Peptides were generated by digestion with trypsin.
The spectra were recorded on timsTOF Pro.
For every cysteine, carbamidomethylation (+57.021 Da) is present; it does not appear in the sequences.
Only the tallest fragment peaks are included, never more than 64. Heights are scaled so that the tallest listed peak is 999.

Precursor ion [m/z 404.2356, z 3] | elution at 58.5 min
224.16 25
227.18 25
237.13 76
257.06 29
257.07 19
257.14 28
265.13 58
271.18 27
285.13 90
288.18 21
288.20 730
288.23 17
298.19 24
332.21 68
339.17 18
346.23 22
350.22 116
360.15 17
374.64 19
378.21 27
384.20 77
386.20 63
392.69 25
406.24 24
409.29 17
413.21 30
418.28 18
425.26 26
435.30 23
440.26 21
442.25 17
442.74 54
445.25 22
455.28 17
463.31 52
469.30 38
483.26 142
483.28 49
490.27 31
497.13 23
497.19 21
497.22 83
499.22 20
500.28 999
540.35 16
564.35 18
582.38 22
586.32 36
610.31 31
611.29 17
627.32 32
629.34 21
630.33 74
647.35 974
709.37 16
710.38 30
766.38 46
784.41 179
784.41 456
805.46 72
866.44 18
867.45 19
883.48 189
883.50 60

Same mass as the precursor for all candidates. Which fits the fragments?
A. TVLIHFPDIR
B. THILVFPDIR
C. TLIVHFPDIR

Final answer: C, TLIVHFPDIR.

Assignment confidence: firm
Fragment ions: 288.20 [y2], 500.28 [y4], 647.35 [y5], 784.41 [y6], 883.48 [y7], 442.25 [y7++], 564.35 [b5], 271.18 [y2-NH3], 386.20 [y3-NH3], 483.26 [y4-NH3], 629.34 [y5-H2O], 630.33 [y5-NH3], 866.44 [y7-NH3], 490.27 [y8-NH3++], 227.18 [internal LI], 257.14 [internal HF-CO], 285.13 [internal HF], 350.22 [internal IVH], 384.20 [internal VHF], 497.22 [internal HFPD], 867.45 [y7-NH3 isotope]